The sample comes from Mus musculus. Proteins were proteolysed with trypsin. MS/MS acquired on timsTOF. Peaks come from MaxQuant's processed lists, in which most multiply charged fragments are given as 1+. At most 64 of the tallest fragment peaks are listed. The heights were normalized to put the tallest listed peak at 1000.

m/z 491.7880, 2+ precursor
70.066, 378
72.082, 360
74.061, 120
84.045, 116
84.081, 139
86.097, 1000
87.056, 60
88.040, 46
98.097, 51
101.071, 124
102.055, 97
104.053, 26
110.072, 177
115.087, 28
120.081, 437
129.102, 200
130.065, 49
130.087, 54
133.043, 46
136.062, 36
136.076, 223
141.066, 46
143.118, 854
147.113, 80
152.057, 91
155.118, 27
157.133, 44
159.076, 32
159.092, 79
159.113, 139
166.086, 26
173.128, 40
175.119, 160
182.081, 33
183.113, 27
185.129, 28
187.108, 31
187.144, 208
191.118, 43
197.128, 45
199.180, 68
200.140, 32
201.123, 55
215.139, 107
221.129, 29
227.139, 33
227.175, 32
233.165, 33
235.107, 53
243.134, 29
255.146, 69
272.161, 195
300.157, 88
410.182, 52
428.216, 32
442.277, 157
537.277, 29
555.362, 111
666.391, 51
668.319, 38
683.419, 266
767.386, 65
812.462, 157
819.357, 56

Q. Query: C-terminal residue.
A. Arginine, R.

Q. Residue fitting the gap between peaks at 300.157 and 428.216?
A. The spacing of 128.059 matches glutamine (Q), whose residue mass is 128.059.

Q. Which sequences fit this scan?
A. (+57.02)-LEQLGIPR
Confidence in the match: high
Runners-up: none

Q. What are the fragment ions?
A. imm. P = 70.066 | imm. E-H2O = 84.045 | imm. L/I = 86.097 | imm. Q = 101.071 | imm. E = 102.055 | a1+ = 143.118 | y1+ = 175.119 | y2-NH3+ = 255.146 | a2+ = 272.161 | b2+ = 300.157 | b3+ = 428.216 | y4+ = 442.277 | y5+ = 555.362 | y6-NH3+ = 666.391 | y6+ = 683.419 | y7+ = 812.462

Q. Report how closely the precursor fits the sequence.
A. Error +0.7 ppm vs. calculated m/z 491.7876.